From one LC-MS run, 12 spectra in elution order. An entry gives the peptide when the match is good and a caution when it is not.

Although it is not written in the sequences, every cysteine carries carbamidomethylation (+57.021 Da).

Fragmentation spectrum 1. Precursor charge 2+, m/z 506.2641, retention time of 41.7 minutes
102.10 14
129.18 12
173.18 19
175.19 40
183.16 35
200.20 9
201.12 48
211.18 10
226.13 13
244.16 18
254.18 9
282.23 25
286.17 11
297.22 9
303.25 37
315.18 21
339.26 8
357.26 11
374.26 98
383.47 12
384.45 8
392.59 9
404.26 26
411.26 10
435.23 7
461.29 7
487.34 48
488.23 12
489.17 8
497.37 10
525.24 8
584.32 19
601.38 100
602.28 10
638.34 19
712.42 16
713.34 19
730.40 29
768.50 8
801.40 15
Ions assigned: 175.19 (y1 +R); 303.25 (y2 +Q); 374.26 (y3 +A); 487.34 (y4 +L); 244.16 (y4++); 601.38 (y5 +N); 730.40 (y6 +E); 801.40 (y7 +A); 211.18 (b2 +(pyro)-QV); 282.23 (b3 +A); 411.26 (b4 +E); 525.24 (b5 +N); 638.34 (b6 +L); 286.17 (y2-NH3); 357.26 (y3-NH3); 584.32 (y5-NH3); 712.42 (y6-H2O); 183.16 (a2); 254.18 (a3); 497.37 (prec-H2O++); 488.23 (y4 isotope); 602.28 (y5 isotope)
Best hit: (pyro)-QVAENLAQR, firm, 99%

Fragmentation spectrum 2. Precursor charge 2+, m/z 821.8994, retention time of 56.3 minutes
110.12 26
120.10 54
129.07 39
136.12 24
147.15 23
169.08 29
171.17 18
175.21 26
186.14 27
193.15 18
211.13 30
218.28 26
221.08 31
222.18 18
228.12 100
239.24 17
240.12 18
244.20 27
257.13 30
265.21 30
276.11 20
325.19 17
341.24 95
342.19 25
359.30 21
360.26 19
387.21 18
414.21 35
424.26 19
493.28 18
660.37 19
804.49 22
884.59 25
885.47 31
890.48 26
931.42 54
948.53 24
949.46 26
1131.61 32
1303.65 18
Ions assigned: 147.15 (y1 +K); 244.20 (y2 +P); 341.24 (y3 +P); 948.53 (y8); 186.14 (b2 +QG); 257.13 (b3 +A); 129.07 (y1-H2O); 169.08 (b2-NH3); 239.24 (b3-H2O); 240.12 (b3-NH3); 387.21 (b4-NH3); 120.10 (F immonium); 136.12 (Y immonium)
Best hit: QGAFQYPIYSM(ox)PPK, good, 90%

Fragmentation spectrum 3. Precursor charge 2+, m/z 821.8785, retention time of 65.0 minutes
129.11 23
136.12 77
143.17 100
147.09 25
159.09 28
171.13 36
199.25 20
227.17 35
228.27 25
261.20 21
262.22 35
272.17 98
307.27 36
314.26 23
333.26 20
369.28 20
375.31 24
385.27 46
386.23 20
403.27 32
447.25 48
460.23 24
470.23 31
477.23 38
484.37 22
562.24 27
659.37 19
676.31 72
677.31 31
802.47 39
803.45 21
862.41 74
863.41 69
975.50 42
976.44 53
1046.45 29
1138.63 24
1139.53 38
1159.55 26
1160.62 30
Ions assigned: 147.09 (y1 +K); 262.22 (y2 +D); 333.26 (y3 +A); 447.25 (y4 +N); 562.24 (y5 +D); 676.31 (y6 +N); 862.41 (y7 +W); 975.50 (y8 +L); 1138.63 (y9 +Y); 171.13 (b2 +GL); 129.11 (y1-H2O); 659.37 (y6-NH3); 143.17 (a2); 314.26 (a5); 477.23 (a6); 136.12 (Y immonium); 159.09 (W immonium); 677.31 (y6 isotope)
Best hit: GLGGGYYLWNDNADK, firm, 99%

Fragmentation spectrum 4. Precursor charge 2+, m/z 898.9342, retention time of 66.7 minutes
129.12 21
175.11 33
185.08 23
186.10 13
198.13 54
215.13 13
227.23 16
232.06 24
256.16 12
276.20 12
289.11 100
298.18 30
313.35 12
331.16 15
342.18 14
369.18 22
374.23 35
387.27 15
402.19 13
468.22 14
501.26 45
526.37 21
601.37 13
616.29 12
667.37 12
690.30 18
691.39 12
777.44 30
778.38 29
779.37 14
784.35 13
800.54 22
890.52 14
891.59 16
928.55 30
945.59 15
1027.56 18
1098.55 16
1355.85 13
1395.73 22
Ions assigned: 175.11 (y1 +R); 387.27 (y3 +PD); 501.26 (y4 +N); 616.29 (y5 +D); 800.54 (y7 +AI); 928.55 (y8 +Q); 1027.56 (y9 +V); 1098.55 (y10 +A); 1395.73 (y13 +PEA); 232.06 (b2 +AC); 289.11 (b3 +G); 402.19 (b4 +L); 369.18 (y3-H2O); 374.23 (a4)
Best hit: ACGLPEAAVQAIDNPDR, firm, 99%

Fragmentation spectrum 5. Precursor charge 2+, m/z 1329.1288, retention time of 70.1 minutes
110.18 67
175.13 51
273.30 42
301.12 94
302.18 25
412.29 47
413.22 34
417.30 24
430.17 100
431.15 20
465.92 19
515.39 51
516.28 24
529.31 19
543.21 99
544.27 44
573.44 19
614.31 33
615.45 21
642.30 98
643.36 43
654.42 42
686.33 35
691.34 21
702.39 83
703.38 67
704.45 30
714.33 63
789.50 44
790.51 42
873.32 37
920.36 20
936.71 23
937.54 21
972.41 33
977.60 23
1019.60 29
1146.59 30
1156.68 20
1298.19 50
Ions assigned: 175.13 (y1 +R); 417.30 (y3 +IE); 301.12 (b2 +HY); 430.17 (b3 +E); 543.21 (b4 +I); 642.30 (b5 +V); 789.50 (b6 +F); 920.36 (b7 +M); 1019.60 (b8 +V); 1156.68 (b9 +H); 614.31 (a5); 431.15 (b3 isotope); 544.27 (b4 isotope); 643.36 (b5 isotope)
Best hit: HYEIVFMVHPDQSEQVPGM(ox)IER, fair, 75% / HYEIVFM(ox)VHPDQSEQVPGMIER, speculative, 25%

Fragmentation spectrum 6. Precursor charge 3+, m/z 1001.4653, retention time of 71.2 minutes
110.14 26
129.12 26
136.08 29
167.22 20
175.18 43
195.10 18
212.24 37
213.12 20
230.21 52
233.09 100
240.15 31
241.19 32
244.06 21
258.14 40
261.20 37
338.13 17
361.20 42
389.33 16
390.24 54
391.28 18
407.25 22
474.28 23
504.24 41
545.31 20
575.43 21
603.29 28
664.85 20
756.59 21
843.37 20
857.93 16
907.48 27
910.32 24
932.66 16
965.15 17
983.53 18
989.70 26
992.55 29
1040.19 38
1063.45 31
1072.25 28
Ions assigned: 175.18 (y1 +R); 361.20 (y3 +GE); 474.28 (y4 +L); 545.31 (y5 +A); 504.24 (y9++); 1063.45 (y10 +G); 664.85 (y12++ +HQ); 857.93 (y15++ +EEQ); 907.48 (y16++ +V); 965.15 (y17++ +D); 1072.25 (y19++ +TL); 258.14 (b2 +QE); 240.15 (b2-H2O); 338.13 (b3-NH3); 843.37 (b7-NH3); 230.21 (a2); 110.14 (H immonium); 136.08 (Y immonium)
Best hit: QEPYENVTLDVEEQHQGSVM(ox)QALGER, good, 90%

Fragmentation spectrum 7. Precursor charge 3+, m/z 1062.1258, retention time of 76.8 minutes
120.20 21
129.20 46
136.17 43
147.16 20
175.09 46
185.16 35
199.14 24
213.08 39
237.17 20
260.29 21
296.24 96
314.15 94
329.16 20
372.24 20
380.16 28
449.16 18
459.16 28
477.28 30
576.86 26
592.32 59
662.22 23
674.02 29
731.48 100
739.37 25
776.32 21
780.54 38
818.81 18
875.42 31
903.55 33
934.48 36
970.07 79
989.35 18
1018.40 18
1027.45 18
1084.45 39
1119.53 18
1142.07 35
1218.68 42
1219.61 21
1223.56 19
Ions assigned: 175.09 (y1 +R); 731.48 (y6); 903.55 (y8 +GD); 1119.53 (y10 +SE); 818.81 (y14++); 934.48 (y16++ +AC); 970.07 (y17++ +A); 1027.45 (y18++ +D); 1084.45 (y19++ +N); 1142.07 (y20++ +D); 1223.56 (y21++ +Y); 213.08 (b2 +DP); 314.15 (b3 +T); 477.28 (b4 +Y); 592.32 (b5 +D); 739.37 (b6 +F); 459.16 (b4-H2O); 1218.68 (b21-H2O++); 185.16 (a2); 449.16 (a4); 989.35 (a8); 120.20 (F immonium); 136.17 (Y immonium)
Best hit: DPTYDFYDNDAACRPYTSEGDGCILIR, firm, 99%

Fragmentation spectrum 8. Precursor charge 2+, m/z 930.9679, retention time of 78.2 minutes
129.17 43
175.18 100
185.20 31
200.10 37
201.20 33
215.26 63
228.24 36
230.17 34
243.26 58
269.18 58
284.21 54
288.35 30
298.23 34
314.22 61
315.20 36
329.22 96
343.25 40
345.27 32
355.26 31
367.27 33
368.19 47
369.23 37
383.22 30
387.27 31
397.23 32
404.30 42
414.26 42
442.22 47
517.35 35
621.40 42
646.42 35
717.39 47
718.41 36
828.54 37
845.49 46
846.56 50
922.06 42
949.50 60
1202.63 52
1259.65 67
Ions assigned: 175.18 (y1 +R); 288.35 (y2 +L); 387.27 (y3 +V); 621.40 (y5 +SF); 949.50 (y8 +NDV); 1202.63 (y11 +PGV); 1259.65 (y12 +G); 215.26 (b2 +VD); 329.22 (b3 +N); 442.22 (b4 +L); 414.26 (a4); 922.06 (prec-H2O++)
Best hit: VDNLCGPGVNDVSFVLR, firm, 99%

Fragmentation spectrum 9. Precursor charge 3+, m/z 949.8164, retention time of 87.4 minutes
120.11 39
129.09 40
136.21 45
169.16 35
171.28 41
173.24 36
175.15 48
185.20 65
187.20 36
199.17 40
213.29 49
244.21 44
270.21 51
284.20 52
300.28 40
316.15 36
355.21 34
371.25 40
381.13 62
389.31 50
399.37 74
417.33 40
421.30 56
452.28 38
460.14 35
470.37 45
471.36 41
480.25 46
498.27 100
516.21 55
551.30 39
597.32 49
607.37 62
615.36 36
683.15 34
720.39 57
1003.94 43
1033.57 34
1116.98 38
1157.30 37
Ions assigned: 284.20 (y2 +HK); 421.30 (y3 +H); 607.37 (y5 +AD); 720.39 (y6 +I); 1033.57 (y9 +TLV); 1003.94 (y19++); 1116.98 (y21++ +LL); 187.20 (b2 +EG); 316.15 (b3 +E); 417.33 (b4 +T); 516.21 (b5 +V); 615.36 (b6 +V); 498.27 (b5-H2O); 597.32 (b6-H2O)
Best hit: EGETVVLLDGSEATLNADTLVIADHHK, good, 90%

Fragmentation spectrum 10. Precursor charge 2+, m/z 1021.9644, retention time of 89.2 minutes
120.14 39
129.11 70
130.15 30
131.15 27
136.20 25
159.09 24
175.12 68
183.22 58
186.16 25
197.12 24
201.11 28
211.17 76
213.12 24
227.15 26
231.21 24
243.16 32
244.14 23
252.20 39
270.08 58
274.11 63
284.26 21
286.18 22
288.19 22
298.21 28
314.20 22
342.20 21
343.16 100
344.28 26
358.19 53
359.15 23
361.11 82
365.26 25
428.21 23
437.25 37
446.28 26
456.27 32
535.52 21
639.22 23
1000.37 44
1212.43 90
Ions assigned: 175.12 (y1 +R); 437.25 (y3 +FD); 639.22 (y5 +SD); 1000.37 (y8 +MTE); 1212.43 (y10 +PD); 274.11 (b2 +IC); 361.11 (b3 +S); 343.16 (b3-H2O); 456.27 (b4-H2O); 446.28 (a4); 120.14 (F immonium)
Best hit: ICSLPLFPDMTESDFDR, good, 90%

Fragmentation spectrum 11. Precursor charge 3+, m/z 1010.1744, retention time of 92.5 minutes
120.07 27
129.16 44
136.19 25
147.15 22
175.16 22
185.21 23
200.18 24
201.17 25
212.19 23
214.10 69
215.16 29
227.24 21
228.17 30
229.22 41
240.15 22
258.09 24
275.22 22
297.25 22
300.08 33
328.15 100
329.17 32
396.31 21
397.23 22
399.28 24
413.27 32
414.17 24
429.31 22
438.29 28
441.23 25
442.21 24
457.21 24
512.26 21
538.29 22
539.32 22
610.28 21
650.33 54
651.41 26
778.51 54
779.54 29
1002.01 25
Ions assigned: 147.15 (y1 +K); 275.22 (y2 +K); 438.29 (y3 +Y); 650.33 (y5 +PD); 778.51 (y6 +K); 214.10 (b2 +VN); 328.15 (b3 +N); 441.23 (b4 +I); 129.16 (y1-H2O); 258.09 (y2-NH3); 610.28 (b6-NH3); 300.08 (a3); 413.27 (a4); 120.07 (F immonium); 136.19 (Y immonium); 651.41 (y5 isotope); 779.54 (y6 isotope)
Best hit: VNNIGEIAAAGADM(ox)FVAGSAIFDKPDYKK, good, 90%

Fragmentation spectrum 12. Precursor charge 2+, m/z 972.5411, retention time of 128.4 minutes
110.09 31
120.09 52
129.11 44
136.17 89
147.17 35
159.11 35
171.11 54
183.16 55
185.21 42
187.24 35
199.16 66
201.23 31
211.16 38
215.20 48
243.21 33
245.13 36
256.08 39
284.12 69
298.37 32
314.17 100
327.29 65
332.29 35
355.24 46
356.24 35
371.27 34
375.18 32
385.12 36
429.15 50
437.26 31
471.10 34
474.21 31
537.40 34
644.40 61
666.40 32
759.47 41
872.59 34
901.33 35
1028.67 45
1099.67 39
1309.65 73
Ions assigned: 644.40 (y6); 759.47 (y7 +D); 872.59 (y8 +I); 1028.67 (y10 +GV); 1099.67 (y11 +A); 1309.65 (y13 +PI); 199.16 (b2 +VV); 314.17 (b3 +D); 171.11 (a2); 120.09 (F immonium)
Best hit: VVDFSSPIAGVIDTIAALR, good, 90%

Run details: The biological material was derived from Salmonella phage SPN3US. The enzyme used for digestion was trypsin. The mass spectrometer was Orbitrap Fusion Lumos. MS2 resolution: low (0.5 m/z tolerance).